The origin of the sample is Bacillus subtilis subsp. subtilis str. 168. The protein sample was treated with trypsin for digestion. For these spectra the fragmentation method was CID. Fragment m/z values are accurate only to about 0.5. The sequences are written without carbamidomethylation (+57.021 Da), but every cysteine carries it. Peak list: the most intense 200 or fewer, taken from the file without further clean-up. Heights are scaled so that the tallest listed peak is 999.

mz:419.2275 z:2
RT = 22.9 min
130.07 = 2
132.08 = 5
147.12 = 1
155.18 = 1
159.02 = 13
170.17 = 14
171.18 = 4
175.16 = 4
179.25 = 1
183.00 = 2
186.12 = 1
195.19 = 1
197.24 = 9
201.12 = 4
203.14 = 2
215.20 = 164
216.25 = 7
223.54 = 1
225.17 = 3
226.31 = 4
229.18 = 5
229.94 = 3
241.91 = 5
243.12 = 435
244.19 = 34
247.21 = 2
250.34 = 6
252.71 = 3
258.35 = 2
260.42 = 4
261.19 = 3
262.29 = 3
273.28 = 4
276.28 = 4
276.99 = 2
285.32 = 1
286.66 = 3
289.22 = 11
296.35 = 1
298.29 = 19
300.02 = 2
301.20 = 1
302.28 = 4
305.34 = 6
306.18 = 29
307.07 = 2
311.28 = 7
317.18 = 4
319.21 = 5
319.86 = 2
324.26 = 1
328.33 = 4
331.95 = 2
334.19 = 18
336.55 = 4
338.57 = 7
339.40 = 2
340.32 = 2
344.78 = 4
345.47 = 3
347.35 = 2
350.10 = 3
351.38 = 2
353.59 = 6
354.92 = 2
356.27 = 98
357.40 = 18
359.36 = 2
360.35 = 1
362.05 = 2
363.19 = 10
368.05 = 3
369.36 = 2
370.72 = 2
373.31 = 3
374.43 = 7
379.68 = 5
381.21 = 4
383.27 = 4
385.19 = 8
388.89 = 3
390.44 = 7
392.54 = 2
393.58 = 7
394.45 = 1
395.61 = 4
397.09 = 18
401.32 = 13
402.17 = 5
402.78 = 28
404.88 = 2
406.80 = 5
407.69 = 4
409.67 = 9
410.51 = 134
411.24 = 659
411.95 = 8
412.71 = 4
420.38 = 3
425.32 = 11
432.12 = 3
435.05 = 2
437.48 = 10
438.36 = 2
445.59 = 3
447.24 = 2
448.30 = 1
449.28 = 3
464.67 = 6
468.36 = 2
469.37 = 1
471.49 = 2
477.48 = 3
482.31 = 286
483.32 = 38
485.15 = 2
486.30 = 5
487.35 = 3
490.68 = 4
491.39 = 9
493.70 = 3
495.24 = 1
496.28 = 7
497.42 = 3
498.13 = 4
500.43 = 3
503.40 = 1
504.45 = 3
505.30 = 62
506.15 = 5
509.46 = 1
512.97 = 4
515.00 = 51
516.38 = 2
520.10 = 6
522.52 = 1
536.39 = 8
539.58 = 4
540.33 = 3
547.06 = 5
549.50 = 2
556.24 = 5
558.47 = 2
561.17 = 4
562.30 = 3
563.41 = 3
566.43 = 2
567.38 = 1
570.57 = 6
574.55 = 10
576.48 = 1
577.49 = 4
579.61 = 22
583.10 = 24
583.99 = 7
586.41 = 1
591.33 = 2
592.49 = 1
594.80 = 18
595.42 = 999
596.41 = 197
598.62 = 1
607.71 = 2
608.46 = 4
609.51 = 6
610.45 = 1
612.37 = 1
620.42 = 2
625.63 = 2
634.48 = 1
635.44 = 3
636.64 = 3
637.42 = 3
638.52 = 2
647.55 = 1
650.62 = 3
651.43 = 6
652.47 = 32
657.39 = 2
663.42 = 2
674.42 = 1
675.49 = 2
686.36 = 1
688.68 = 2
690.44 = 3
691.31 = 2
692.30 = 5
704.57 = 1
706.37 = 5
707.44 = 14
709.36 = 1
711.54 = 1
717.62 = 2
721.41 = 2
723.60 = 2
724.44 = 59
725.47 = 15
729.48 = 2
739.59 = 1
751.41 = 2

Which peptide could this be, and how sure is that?
#1 IEIGSYR	very high, 98%

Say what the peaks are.
482.31: y4; 595.42: y5; 724.44: y6; 243.12: b2; 356.27: b3; 215.20: a2; 410.51: precursor-18^2; 357.40: b3+i; 596.41: y5+i; 725.47: y6+i

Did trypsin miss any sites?
No missed cleavages.

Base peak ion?
m/z 595.42 is assigned as y5, that is, the last 5 residues (IGSYR), charge 1+.